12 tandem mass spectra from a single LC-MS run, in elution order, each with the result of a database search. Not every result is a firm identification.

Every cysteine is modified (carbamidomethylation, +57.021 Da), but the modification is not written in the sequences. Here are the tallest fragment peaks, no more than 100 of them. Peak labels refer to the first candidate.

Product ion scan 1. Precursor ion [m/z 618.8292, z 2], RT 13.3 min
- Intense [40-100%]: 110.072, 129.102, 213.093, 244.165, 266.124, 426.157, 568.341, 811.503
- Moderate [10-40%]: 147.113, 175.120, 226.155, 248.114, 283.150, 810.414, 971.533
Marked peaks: 147.113 [y1+ +K], 244.165 [y2+ +P], 811.503 [y8+], 971.533 [y9+ +C], 266.124 [b3+ +GAH], 426.157 [b4+ +C], 129.102 [y1-H2O+], 226.155 [y2-H2O+], 248.114 [b3-H2O+], 568.341 [internal PTLAGK], 110.072 [immonium H]
Hits: {"GAHCPTLAGKPK": "90%"}

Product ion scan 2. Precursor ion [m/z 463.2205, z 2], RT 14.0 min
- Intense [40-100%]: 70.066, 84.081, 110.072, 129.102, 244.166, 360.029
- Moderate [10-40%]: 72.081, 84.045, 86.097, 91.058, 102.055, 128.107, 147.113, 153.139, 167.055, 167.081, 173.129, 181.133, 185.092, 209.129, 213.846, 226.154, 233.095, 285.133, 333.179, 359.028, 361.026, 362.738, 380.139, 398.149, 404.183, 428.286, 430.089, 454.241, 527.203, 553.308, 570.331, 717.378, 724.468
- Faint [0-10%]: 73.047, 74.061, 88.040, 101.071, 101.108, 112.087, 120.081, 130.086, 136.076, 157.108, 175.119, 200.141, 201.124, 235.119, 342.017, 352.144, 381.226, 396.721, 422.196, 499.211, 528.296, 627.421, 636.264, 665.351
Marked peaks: no assignments
Hits: unassigned

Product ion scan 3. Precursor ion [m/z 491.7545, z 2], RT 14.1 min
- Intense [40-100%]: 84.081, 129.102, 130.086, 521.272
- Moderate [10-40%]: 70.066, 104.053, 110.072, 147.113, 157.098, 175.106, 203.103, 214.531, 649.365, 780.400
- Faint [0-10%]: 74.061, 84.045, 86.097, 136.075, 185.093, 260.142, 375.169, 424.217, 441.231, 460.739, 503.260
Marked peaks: 147.113 [y1+ +K], 424.217 [y4+ +GGY], 521.272 [y5+ +P], 649.365 [y6+ +K], 780.400 [y7+ +M], 441.231 [y8++ +T], 203.103 [b2+ +TT], 129.102 [y1-H2O+], 130.086 [y1-NH3+], 185.093 [b2-H2O+], 74.061 [a1+], 175.106 [a2+], 260.142 [internal MK], 375.169 [internal PGGY], 70.066 [immonium P], 84.081 [immonium K-NH3], 104.053 [immonium M], 136.075 [immonium Y]
Hits: {"TTMKPGGYK": "99%"}

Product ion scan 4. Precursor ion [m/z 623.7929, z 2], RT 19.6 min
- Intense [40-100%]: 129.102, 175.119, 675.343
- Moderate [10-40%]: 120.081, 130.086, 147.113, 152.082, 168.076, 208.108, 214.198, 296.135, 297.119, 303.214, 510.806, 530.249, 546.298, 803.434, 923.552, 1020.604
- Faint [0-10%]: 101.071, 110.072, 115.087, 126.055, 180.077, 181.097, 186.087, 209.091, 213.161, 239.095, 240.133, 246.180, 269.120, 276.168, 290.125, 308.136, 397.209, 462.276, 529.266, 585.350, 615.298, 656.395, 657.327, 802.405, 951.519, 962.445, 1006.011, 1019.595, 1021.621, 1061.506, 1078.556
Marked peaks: no assignments
Hits: unknown

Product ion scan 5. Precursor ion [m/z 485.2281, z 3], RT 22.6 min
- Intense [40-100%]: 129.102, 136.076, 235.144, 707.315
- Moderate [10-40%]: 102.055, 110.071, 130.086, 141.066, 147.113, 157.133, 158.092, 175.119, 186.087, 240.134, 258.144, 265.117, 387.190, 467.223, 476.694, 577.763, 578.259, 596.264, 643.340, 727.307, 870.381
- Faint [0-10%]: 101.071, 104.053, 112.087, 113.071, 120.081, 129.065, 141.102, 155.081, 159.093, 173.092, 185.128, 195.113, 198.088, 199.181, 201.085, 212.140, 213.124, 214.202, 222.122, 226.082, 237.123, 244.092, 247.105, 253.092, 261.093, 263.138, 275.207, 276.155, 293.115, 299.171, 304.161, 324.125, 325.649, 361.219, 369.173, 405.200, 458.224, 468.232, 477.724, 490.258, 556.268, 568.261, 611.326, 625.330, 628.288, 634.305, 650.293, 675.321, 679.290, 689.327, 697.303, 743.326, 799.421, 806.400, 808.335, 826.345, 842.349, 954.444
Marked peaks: no assignments
Hits: no peptide assigned

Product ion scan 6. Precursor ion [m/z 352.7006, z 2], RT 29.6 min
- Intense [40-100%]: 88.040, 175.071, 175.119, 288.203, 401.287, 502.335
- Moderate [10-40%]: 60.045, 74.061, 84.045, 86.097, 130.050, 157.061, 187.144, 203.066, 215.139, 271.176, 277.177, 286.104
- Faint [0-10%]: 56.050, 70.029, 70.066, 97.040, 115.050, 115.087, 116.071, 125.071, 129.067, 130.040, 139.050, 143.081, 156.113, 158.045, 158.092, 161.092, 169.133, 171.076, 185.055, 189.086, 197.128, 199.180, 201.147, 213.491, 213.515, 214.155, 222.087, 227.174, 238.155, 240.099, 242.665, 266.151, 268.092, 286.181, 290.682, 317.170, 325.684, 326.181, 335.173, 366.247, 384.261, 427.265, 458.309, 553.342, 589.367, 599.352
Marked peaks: no assignments
Hits: no reliable match

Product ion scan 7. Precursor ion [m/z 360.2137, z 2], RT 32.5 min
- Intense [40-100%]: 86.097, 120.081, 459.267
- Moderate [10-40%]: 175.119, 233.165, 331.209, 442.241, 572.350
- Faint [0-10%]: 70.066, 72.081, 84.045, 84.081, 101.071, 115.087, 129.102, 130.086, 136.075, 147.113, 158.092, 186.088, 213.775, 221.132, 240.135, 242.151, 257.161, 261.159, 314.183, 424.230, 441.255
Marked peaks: 175.119 [y1+ +R], 459.267 [y5+], 572.350 [y6+ +L], 261.159 [b2+ +FL], 158.092 [y1-NH3+], 257.161 [y2-NH3+], 442.241 [y5-NH3+], 233.165 [a2+], 186.088 [internal GGA], 72.081 [immonium V], 86.097 [immonium L/I], 120.081 [immonium F]
Hits: {"FLGGAVR": "50%"}

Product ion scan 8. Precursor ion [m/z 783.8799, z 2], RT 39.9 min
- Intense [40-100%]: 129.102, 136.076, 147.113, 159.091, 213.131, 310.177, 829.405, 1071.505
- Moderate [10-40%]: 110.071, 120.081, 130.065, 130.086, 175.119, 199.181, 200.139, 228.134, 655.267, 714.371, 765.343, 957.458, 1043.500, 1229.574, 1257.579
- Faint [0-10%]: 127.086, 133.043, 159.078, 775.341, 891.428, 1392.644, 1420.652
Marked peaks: 147.113 [y1+ +K], 310.177 [y2+ +Y], 714.371 [b6+], 829.405 [b7+ +D], 957.458 [b8+ +Q], 1071.505 [b9+ +N], 1257.579 [b10+ +W], 1420.652 [b11+ +Y], 129.102 [y1-H2O+], 130.086 [y1-NH3+], 199.181 [a2+], 1392.644 [a11+], 136.076 [immonium Y], 159.091 [immonium W]
Hits: {"ILSREDDQNWYK": "95%"}

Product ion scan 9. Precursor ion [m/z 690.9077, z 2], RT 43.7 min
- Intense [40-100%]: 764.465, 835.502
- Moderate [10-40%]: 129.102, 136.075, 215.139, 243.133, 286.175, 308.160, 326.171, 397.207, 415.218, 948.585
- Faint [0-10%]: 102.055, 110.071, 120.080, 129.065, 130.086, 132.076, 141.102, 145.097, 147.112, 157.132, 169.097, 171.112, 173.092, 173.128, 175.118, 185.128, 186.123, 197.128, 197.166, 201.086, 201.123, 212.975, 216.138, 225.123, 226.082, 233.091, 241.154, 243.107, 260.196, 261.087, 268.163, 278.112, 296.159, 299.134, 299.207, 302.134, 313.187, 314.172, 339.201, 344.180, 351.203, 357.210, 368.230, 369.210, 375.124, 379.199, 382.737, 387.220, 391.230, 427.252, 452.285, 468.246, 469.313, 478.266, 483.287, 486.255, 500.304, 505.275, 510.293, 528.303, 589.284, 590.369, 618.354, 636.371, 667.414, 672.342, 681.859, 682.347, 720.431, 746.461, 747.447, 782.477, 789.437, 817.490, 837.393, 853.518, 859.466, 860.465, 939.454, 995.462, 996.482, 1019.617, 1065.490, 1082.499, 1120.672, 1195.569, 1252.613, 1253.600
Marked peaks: no assignments
Hits: no reliable match

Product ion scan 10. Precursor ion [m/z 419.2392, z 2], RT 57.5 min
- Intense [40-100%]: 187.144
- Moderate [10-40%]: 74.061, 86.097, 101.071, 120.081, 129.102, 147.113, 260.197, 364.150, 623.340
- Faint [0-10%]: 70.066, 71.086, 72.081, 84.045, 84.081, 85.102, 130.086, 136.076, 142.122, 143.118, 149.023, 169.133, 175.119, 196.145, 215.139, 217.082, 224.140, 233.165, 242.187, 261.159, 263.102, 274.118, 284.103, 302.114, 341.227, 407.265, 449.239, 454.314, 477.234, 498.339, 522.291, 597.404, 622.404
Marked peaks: 147.113 [y1+ +K], 260.197 [y2+ +I], 407.265 [y3+ +F], 522.291 [y4+ +D], 623.340 [y5+ +T], 215.139 [b2+ +TL], 129.102 [y1-H2O+], 130.086 [y1-NH3+], 242.187 [y2-H2O+], 74.061 [a1+], 187.144 [a2+], 217.082 [internal TD], 233.165 [internal FI-CO], 261.159 [internal FI], 263.102 [internal DF], 364.150 [internal TDF], 477.234 [internal LTDF], 84.081 [immonium K-NH3], 86.097 [immonium L/I], 120.081 [immonium F]
Hits: {"TLTDFIK": "90%"}

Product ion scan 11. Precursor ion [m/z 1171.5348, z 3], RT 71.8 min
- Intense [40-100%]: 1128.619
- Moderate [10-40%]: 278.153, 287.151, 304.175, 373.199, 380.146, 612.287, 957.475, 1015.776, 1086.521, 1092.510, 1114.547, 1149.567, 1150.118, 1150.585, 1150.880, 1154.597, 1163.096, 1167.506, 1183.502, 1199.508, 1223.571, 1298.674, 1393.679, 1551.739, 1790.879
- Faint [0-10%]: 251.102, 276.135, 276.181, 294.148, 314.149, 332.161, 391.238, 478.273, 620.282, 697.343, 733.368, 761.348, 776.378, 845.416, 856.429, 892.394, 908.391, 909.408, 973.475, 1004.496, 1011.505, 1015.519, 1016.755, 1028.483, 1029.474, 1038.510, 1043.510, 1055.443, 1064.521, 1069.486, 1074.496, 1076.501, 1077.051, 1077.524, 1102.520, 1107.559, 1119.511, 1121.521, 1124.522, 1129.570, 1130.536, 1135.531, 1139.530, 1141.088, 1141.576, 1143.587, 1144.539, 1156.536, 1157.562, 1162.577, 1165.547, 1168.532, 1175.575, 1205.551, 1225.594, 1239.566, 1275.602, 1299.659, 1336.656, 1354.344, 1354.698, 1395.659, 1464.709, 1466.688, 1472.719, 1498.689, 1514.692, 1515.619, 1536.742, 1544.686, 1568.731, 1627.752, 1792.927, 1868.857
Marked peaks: no assignments
Hits: no peptide assigned

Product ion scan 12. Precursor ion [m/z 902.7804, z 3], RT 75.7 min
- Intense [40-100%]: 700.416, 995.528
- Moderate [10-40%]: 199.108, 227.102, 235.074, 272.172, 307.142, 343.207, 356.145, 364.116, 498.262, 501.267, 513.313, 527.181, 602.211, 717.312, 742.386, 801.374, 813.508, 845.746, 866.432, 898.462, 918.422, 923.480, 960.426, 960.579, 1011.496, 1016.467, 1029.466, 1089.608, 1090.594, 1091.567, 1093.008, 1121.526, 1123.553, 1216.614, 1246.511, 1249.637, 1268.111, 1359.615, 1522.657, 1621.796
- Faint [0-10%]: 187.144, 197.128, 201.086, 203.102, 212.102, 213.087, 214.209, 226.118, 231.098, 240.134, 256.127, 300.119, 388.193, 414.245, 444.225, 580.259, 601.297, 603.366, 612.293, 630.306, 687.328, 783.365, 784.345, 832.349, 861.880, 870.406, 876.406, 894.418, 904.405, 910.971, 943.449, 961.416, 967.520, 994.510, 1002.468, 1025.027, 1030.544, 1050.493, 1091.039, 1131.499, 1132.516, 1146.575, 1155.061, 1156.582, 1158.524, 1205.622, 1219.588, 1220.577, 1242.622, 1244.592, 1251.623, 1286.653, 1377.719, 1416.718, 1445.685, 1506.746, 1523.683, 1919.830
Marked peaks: no assignments
Hits: no confident match

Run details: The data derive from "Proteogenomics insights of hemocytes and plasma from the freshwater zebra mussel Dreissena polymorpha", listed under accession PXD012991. The sample originates from Dreissena polymorpha. Proteogenomic study of zebra mussel hemolymph combining RNA-seq-derived protein databases with shotgun proteomics to discover immune proteins in hemocytes and plasma. Four hemolymph-derived protein samples were analysed. Peptides were generated by digestion with trypsin. Note that the instrument was Q Exactive.